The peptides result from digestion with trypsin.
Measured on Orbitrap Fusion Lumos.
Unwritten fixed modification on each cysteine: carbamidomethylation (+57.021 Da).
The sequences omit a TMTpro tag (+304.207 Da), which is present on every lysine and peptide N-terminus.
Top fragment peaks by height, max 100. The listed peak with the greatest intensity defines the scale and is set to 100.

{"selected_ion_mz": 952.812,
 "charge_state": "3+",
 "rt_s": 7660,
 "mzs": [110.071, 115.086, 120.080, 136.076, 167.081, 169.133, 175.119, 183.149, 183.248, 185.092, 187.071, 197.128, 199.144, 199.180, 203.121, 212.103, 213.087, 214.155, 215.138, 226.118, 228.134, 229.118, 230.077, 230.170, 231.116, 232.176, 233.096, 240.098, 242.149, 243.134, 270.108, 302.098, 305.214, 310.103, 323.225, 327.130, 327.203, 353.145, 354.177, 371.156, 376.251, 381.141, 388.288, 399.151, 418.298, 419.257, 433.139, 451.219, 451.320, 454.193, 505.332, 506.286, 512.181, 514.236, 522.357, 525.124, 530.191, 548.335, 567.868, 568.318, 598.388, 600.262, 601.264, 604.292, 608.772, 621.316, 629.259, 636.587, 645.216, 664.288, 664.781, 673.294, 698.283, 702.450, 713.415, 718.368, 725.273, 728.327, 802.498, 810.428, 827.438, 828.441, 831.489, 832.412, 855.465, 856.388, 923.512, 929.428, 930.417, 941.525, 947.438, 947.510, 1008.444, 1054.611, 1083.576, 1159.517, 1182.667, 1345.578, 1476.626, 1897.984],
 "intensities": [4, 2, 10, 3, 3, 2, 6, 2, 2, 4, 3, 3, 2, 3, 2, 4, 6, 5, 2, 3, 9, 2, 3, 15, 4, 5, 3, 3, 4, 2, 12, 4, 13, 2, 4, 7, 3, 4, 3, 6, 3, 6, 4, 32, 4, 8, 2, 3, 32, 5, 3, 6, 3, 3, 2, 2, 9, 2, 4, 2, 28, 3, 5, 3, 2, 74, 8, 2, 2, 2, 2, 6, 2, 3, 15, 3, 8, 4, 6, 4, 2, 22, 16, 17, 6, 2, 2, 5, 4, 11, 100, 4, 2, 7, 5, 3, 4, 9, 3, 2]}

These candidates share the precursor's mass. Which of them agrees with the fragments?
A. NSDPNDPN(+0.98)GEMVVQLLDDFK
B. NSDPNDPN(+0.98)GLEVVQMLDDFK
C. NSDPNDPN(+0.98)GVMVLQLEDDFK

A fits best.

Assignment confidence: probable, 95%
Fragment ions: 451.32 is y1 | 598.39 is y2 | 713.42 is y3 | 828.44 is y4 | 941.53 is y5 | 1054.61 is y6 | 1182.67 is y7 | 419.26 is b1 | 506.29 is b2 | 621.32 is b3 | 718.37 is b4 | 832.41 is b5 | 947.44 is b6 | 1159.52 is b8 | 1345.58 is b10 | 1476.63 is b11 | 810.43 is y4-H2O | 923.51 is y5-H2O | 604.29 is b3-NH3 | 929.43 is b6-H2O | 930.42 is b6-NH3 | 185.09 is internal DP-CO | 187.07 is internal GE | 199.14 is internal VV | 203.12 is internal MV-CO | 212.10 is internal PN | 213.09 is internal DP | 214.16 is internal QL-CO | 228.13 is internal VQ | 229.12 is internal LD | 230.08 is internal ND | 231.12 is internal MV | 242.15 is internal QL | 270.11 is internal PN(+0.98)G | 302.10 is internal N(+0.98)GE | 327.13 is internal DPN | 327.20 is internal VVQ | 399.15 is internal PN(+0.98)GE | 433.14 is internal N(+0.98)GEM | 530.19 is internal PN(+0.98)GEM | 629.26 is internal PN(+0.98)GEMV | 120.08 is imm(F) | 305.21 is whole tag